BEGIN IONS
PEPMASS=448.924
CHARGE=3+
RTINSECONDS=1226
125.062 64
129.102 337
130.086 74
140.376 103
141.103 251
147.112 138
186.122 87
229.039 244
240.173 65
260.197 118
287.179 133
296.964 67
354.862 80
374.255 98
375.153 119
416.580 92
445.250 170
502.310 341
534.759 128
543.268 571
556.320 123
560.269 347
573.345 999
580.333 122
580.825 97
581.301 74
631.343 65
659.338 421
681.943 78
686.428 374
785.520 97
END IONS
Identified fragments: 147.112 y1, 374.255 y3, 502.310 y4, 573.345 y5, 287.179 y5++, 686.428 y6, 580.333 y11++, 186.122 b1, 560.269 b5, 659.338 b6, 129.102 y1-H2O, 130.086 y1-NH3, 556.320 y5-NH3, 631.343 a6, 375.153 int. SSAE
What it could be:
* (+57.02)-KSSAEVIAQARK [0.60]
* K(+57.02)SSAEVIAQARK [0.25]
Protein: Dihydropyrimidinase-related protein 2 (DPYSL2, Q16555)
Location: 258-269
Species: Homo sapiens

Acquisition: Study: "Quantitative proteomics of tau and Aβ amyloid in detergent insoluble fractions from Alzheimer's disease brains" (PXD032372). The sample was obtained from Homo sapiens. The digestion used Lys-N. The spectra come from Orbitrap Eclipse, and fragmentation was by HCD.